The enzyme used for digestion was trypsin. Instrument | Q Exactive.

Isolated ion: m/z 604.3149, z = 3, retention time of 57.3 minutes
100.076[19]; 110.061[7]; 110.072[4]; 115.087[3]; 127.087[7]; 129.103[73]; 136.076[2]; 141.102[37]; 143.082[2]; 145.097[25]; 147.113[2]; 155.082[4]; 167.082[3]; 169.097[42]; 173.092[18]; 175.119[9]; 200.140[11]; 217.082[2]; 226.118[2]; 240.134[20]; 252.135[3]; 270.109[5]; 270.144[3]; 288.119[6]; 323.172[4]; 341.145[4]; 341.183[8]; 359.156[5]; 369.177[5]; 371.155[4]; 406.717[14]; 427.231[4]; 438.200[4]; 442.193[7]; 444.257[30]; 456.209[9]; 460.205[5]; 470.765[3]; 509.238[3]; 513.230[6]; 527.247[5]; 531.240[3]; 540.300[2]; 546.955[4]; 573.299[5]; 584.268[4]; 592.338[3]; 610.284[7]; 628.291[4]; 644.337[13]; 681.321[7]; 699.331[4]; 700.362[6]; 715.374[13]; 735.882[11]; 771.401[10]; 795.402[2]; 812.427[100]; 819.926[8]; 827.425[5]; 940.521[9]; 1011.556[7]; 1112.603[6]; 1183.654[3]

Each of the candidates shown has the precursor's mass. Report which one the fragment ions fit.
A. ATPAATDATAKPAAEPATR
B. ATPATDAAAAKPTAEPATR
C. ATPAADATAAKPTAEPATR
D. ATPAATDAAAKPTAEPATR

Choice A, ATPAATDATAKPAAEPATR.

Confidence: 98%
Identified fragments: 175.119 = y1 | 444.257 = y4 | 573.299 = y5 | 644.337 = y6 | 715.374 = y7 | 812.427 = y8 | 406.717 = y8^2 | 940.521 = y9 | 470.765 = y9^2 | 1011.556 = y10 | 1112.603 = y11 | 1183.654 = y12 | 700.362 = y14^2 | 735.882 = y15^2 | 771.401 = y16^2 | 819.926 = y17^2 | 546.955 = y17^3 | 173.092 = b2 | 270.144 = b3 | 341.183 = b4 | 628.291 = b7 | 699.331 = b8 | 427.231 = y4-NH3 | 795.402 = y8-NH3 | 155.082 = b2-H2O | 252.135 = b3-H2O | 323.172 = b4-H2O | 610.284 = b7-H2O | 681.321 = b8-H2O | 145.097 = a2 | 115.087 = internal-AA-CO | 141.102 = internal-PA-CO | 143.082 = internal-AA | 169.097 = internal-PA | 200.140 = internal-AK | 217.082 = internal-TD | 240.134 = internal-PAA | 270.109 = internal-ATD-H2O | 288.119 = internal-ATD | 359.156 = internal-AATD | 369.177 = internal-PAAE | 456.209 = internal-PAATD | 527.247 = internal-PAATDA